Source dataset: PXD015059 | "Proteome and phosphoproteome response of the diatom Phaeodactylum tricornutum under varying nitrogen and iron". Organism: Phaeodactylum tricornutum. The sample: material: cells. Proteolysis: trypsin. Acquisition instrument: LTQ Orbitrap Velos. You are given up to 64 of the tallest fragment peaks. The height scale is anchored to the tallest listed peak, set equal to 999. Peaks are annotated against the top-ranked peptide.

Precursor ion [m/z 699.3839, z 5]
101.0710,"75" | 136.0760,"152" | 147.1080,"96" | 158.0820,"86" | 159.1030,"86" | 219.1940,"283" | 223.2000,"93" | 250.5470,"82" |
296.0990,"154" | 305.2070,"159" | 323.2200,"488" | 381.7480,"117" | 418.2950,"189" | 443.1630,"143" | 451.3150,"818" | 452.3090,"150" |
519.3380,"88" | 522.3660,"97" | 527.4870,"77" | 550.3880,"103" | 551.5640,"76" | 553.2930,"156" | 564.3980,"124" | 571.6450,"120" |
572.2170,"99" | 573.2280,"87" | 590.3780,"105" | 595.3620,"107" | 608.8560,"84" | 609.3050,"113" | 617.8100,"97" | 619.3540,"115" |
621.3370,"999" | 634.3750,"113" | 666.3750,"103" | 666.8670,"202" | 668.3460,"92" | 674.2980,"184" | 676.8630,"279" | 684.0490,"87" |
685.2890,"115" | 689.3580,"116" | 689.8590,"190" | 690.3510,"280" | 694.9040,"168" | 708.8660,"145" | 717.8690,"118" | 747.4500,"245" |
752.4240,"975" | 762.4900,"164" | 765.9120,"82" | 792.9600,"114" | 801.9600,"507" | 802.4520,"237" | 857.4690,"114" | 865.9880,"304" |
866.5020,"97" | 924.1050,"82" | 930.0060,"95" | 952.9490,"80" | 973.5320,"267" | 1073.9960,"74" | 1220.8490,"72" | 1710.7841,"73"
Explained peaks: 451.3150 = y1 | 564.3980 = y2 | 762.4900 = y4 | 381.7480 = y4^2 | 694.9040 = y10^2 | 752.4240 = y11^2 | 801.9600 = y12^2 | 865.9880 = y13^2 | 930.0060 = y14^2 | 973.5320 = y15^2 | 418.2950 = b1 | 519.3380 = b2 | 590.3780 = b3 | 792.9600 = y12-H2O^2 | 857.4690 = y13-NH3^2 | 101.0710 = Q immonium
Likeliest peptide: (itraq8)-LTASADNQEVTISQQVDGDNRIAPTLK(itraq8) (good)
Modified residues: an iTRAQ 8-plex tag on the N-terminus and an iTRAQ 8-plex tag on K27; Chemical formula: C134[13C]14H250N42[15N]2O52; Monoisotopic mass: 3491.8681 Da; Error: +4.3 ppm; Intensity explained: 36%; Cleavages seen: 12 of 26; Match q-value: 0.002; Protein's organism: Phaeodactylum tricornutum; Measured neutral mass: 3491.883 Da